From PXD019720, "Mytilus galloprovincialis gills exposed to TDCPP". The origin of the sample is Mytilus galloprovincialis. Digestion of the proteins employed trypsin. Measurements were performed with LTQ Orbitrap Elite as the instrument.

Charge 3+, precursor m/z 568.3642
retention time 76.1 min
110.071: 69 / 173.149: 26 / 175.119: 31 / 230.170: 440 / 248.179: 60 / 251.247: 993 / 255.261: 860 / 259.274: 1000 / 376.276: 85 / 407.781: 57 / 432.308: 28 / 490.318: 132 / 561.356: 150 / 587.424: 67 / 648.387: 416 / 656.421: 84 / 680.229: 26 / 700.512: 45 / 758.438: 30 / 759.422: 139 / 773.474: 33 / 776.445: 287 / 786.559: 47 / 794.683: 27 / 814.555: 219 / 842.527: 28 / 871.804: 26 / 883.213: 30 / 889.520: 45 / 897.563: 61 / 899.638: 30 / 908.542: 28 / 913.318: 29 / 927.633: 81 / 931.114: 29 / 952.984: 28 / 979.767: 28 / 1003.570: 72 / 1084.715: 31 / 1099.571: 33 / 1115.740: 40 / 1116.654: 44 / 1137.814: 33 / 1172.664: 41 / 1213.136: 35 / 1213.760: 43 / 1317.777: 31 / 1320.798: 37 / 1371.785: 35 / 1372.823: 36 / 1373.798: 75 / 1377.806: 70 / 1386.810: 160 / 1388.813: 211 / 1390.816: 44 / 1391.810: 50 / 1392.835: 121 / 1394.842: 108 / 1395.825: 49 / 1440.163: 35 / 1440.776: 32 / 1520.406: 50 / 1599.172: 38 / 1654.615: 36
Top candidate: [TMT6plex]-K[TMT6plex]LNIQSANK[TMT6plex]
How sure: almost certain
Precursor error: -0.1 ppm
Share of listed intensity explained: 33%
Bonds covered: 8 of 8
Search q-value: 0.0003
Order taken from the database: none
Peaks accounted for:
110.071: 69 [?] / 173.149: 26 [?] / 175.119: 31 [?] / 230.170: 440 [intact tag] / 248.179: 60 [?] / 251.247: 993 [?] / 255.261: 860 [?] / 259.274: 1000 [?] / 376.276: 85 [y1] / 407.781: 57 [b3^2] / 432.308: 28 [?] / 490.318: 132 [y2] / 561.356: 150 [y3] / 587.424: 67 [b1] / 648.387: 416 [y4] / 656.421: 84 [?] / 680.229: 26 [?] / 700.512: 45 [b2] / 758.438: 30 [y5-H2O] / 759.422: 139 [y5-NH3] / 773.474: 33 [?] / 776.445: 287 [y5] / 786.559: 47 [a3] / 794.683: 27 [?] / 814.555: 219 [b3] / 842.527: 28 [?] / 871.804: 26 [?] / 883.213: 30 [?] / 889.520: 45 [y6] / 897.563: 61 [?] / 899.638: 30 [a4] / 908.542: 28 [?] / 913.318: 29 [?] / 927.633: 81 [b4] / 931.114: 29 [?] / 952.984: 28 [?] / 979.767: 28 [?] / 1003.570: 72 [y7] / 1084.715: 31 [?] / 1099.571: 33 [?] / 1115.740: 40 [?] / 1116.654: 44 [y8] / 1137.814: 33 [?] / 1172.664: 41 [?] / 1213.136: 35 [?] / 1213.760: 43 [b7] / 1317.777: 31 [?] / 1320.798: 37 [?] / 1371.785: 35 [?] / 1372.823: 36 [?] / 1373.798: 75 [?] / 1377.806: 70 [?] / 1386.810: 160 [?] / 1388.813: 211 [?] / 1390.816: 44 [?] / 1391.810: 50 [?] / 1392.835: 121 [?] / 1394.842: 108 [?] / 1395.825: 49 [?] / 1440.163: 35 [?] / 1440.776: 32 [?] / 1520.406: 50 [?] / 1599.172: 38 [?] / 1654.615: 36 [?]